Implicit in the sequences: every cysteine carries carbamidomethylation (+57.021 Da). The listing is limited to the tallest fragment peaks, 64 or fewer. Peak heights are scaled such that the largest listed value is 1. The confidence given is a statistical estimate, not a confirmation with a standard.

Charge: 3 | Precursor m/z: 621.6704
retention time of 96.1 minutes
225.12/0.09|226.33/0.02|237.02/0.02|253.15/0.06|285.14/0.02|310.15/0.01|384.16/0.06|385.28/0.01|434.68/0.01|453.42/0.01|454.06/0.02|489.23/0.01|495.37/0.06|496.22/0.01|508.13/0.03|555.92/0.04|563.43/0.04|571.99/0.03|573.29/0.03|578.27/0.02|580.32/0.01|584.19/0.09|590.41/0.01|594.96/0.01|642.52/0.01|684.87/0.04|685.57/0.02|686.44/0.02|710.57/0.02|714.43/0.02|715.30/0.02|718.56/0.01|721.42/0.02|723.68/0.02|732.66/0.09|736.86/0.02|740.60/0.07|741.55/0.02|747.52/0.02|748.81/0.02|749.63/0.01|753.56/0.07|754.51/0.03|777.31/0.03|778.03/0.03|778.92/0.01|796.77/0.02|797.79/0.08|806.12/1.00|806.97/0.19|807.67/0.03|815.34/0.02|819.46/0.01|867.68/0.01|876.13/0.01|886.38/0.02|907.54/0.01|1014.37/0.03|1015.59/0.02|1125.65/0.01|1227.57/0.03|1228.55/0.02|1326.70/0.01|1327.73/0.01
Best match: (+26)-LLGGQLLQGAATSKDVHE (0.85)
Calculated monoisotopic mass: 1861.9898 Da
Matched intensity: 54%
Backbone bonds with an ion: 8 of 17
Protein's organism: Schizosaccharomyces pombe
Neutral mass: 1861.989 Da
Peak identities: 225.12 is a2, 253.15 is b2, 285.14 is y2, 384.16 is y3, 385.28 is y3 M+1, 495.37 is b5, 496.22 is b5 M+1, 571.99 is y11(2+), 684.87 is y13(2+), 777.31 is y15(2+), 797.79 is y16-17(2+), 806.12 is y16(2+), 815.34 is y7, 1014.37 is y10

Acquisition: Source species: Schizosaccharomyces pombe OY26. Cells lysed in RIPA with protease inhibitors, short in-gel run on 4-12% Bis-Tris gel, reduction/alkylation, in-gel digestion (AspN or GluC, 16 h), C18 StageTip desalting; nanoLC C18 110 min gradient, Orbitrap Elite, top-20 CID in ion trap. The sample: strain: oy26; material: whole cell lysate; extract: in-gel digest with GluC. The protease here was Glu-C. Mass spectrometer: LTQ Orbitrap Elite. Fragmentation method: CID. Fragment m/z values are accurate only to about 0.5.